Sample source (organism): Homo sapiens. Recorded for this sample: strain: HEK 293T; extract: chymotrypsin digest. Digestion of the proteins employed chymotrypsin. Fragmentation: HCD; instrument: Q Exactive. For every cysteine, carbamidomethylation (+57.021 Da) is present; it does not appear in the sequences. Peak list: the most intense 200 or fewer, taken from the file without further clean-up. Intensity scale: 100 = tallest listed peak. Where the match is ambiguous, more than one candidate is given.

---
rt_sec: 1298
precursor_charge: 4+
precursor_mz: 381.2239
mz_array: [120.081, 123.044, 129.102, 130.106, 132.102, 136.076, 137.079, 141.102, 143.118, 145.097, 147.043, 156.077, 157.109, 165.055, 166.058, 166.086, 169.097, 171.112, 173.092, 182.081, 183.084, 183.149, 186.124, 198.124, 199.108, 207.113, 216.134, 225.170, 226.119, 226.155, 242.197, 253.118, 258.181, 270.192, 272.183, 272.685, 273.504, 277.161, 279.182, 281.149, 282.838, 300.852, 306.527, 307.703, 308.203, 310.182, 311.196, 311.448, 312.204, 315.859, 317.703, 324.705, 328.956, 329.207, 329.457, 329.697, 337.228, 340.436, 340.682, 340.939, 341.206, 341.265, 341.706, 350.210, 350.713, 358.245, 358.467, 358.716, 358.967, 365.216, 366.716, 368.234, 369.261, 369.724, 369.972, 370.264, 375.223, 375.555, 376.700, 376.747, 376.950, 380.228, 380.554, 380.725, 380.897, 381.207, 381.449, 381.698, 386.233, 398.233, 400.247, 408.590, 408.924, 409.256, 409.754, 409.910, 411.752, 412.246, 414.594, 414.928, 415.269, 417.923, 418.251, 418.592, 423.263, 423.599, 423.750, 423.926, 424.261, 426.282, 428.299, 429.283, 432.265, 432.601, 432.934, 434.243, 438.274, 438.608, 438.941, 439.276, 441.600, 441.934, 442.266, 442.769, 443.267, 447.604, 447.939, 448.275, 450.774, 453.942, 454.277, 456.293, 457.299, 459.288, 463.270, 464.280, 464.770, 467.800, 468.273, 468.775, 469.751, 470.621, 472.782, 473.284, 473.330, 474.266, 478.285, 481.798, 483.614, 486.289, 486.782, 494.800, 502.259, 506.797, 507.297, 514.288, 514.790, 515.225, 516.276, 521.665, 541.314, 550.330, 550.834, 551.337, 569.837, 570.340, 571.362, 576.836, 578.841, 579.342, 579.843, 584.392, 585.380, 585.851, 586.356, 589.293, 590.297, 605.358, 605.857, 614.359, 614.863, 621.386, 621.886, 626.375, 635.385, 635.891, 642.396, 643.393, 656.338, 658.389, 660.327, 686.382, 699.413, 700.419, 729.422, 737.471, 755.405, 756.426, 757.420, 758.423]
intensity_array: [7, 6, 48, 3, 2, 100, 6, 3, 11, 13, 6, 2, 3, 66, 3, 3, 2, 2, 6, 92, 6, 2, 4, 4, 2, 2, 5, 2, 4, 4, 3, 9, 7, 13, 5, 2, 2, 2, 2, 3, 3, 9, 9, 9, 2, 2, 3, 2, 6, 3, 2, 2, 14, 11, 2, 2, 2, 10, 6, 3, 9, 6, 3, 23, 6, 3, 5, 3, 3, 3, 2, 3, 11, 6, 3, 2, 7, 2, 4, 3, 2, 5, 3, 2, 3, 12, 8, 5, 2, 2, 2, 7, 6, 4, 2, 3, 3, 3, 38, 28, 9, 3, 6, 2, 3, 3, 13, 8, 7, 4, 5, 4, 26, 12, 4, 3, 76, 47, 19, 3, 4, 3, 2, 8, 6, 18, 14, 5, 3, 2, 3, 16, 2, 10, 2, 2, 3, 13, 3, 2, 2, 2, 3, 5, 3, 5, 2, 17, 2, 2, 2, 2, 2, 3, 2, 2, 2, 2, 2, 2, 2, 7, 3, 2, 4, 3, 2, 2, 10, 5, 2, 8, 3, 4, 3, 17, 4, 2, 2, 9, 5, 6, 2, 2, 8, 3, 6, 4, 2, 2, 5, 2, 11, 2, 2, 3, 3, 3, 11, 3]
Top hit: RLVSKDGKSKGIAY
Confidence: 99%
PTMs: none
Formula: C67H116N20O20
Calculated monoisotopic mass: 1520.8675 Da
Taxon: Homo sapiens
Stretches of unproven order: R1-L2, G7-K8
Peak assignments: immonium Y at 136.08, immonium Y M+1 at 137.08, y1 at 182.08, y1 M+1 at 183.08, a2 at 242.20, y2 at 253.12, b2 at 270.19, b6-H2O^2+ at 341.21, a3 at 341.27, b6-H2O^2+ M+1 at 341.71, b6^2+ at 350.21, b6^2+ M+1 at 350.71, b3 at 369.26, b3 M+1 at 370.26, b11^3+ at 386.23, b12^3+ at 423.93, b12^3+ M+1 at 424.26, a4 at 428.30, b8^2+ at 442.77, b8^2+ M+1 at 443.27, b13^3+ at 447.60, b13^3+ M+1 at 447.94, b13^3+ M+2 at 448.28, b4 at 456.29, b4 M+1 at 457.30, y9^2+ at 469.75, b9^2+ at 486.29, b10^2+ at 550.33, b10^2+ M+1 at 550.83, b10^2+ M+2 at 551.34, b11-H2O^2+ at 569.84, b11-H2O^2+ M+1 at 570.34, b11^2+ at 578.84, b11^2+ M+1 at 579.34, b11^2+ M+2 at 579.84, b5 at 584.39, b12-H2O^2+ at 626.38, b12^2+ at 635.39, b12^2+ M+1 at 635.89, b6 at 699.41, b6 M+1 at 700.42